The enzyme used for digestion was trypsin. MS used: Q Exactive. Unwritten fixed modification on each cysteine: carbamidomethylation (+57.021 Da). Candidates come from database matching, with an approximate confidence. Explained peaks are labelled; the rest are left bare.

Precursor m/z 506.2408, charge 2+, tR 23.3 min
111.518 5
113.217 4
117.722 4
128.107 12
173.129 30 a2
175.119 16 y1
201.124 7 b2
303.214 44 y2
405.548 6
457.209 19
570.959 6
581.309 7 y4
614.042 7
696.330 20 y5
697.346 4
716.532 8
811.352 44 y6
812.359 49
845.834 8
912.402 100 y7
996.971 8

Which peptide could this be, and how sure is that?
VTDDYDKR
Posterior probability: 99%

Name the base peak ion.
At m/z 912.402: y7, corresponding to the last 7 residues (TDDYDKR), charge 1+.